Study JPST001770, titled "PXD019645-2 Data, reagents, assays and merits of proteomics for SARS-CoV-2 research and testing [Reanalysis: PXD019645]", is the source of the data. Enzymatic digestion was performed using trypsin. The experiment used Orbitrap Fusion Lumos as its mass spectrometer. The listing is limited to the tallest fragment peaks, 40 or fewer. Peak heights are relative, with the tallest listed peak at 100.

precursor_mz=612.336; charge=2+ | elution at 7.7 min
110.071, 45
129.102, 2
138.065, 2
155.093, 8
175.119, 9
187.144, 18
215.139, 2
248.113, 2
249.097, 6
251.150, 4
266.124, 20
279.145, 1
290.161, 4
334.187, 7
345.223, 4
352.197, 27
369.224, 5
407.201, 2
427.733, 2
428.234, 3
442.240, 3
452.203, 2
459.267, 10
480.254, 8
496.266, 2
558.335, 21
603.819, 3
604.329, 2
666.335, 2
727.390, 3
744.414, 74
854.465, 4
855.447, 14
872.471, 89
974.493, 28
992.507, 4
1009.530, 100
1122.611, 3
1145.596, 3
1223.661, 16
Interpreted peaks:
* 175.119 = y1
* 345.223 = y3
* 459.267 = y4
* 558.335 = y5
* 744.414 = y6
* 872.471 = y7
* 1009.530 = y8
* 1122.611 = y9
* 215.139 = b2
* 352.197 = b3
* 480.254 = b4
* 666.335 = b5
* 442.240 = y4-NH3
* 727.390 = y6-NH3
* 855.447 = y7-NH3
* 992.507 = y8-NH3
* 334.187 = b3-H2O
* 187.144 = a2
* 603.819 = p-NH3^2+
* 1223.661 = p
* 251.150 = int. LH
* 266.124 = int. HQ
* 452.203 = int. HQW
* 110.071 = imm. H
Ranking:
1. TLHQWVNGIR: almost certain
Monoisotopic mass: 1222.6571 Da
Bonds covered: 8 of 9
Measured neutral mass: 1222.657 Da